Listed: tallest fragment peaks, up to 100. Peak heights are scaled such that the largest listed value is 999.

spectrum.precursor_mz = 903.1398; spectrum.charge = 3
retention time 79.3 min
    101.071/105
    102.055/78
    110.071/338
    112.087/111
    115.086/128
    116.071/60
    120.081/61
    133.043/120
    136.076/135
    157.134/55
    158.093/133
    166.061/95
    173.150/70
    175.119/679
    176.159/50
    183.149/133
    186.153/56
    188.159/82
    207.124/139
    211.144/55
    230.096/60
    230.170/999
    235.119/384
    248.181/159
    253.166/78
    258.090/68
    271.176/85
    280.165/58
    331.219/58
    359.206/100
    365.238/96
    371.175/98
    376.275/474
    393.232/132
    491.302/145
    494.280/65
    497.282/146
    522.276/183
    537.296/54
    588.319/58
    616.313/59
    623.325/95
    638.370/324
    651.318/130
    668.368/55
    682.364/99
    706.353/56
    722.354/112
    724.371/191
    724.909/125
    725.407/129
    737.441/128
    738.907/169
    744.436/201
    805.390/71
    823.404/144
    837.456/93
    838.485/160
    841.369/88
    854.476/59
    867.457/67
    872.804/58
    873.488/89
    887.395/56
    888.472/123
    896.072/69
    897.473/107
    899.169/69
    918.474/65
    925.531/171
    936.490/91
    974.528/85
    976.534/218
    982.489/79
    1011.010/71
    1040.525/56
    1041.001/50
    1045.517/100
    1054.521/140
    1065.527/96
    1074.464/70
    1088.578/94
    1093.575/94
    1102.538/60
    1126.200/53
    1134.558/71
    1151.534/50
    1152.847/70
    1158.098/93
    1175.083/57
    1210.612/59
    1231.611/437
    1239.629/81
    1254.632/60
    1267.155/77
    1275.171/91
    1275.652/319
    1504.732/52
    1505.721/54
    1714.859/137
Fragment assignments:
101.07: immonium Q
102.06: immonium E
112.09: immonium R-NH3
133.04: immonium C(cam)
136.08: immonium Y
158.09: y1-NH3
175.12: y1
230.17: intact tag
271.18: y2-NH3
365.24: a1
371.18: int. PIC(cam)
393.23: b1
494.28: a2
497.28: b6^2+
522.28: b2
537.30: b7-NH3^2+
616.31: y11^2+
623.33: b3
682.36: b9^2+
724.37: b4
738.91: b10^2+
744.44: y7
837.46: b5
867.46: b12^2+
897.47: precursor-NH3^3+
974.53: y9
976.53: b6-NH3
982.49: b14^2+
1011.01: b15^2+
1045.52: b16-H2O^2+
1054.52: b16^2+
1093.58: y19^2+
1134.56: y10
1158.10: y20^2+
1175.08: b18^2+
1210.61: b19^2+
1231.61: y11
1267.16: b20^2+
1504.73: y13
1714.86: y15
Peptide candidates:
- (tmt)-YETTIRPIC(cam)LPC(cam)TEGSIQALR, probability 99%
Calculated monoisotopic mass: 2706.4036 Da
Intensity explained: 48%
Bonds covered: 17 of 20
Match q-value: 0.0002
Precursor neutral mass: 2706.398 Da
Residues the ladder does not order: P7-I8, T13-E14, I17-Q18

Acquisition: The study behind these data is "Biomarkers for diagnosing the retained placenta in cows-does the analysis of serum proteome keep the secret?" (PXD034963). Derived from Bos taurus. Serum proteins (35 µg) reduced with DTT, alkylated with iodoacetamide, acetone-precipitated, trypsin-digested, TMT sixplex labelled with pooled internal standard; nanoLC on C18 50 cm column, 120 min gradient, Q Exactive DDA. Sample conditions: material: serum; time: 12-24 h after calving; mixed groups: retained placenta and physiologic puerperium samples plus pooled internal standard. Enzyme: trypsin. The mass spectrometer was Q Exactive.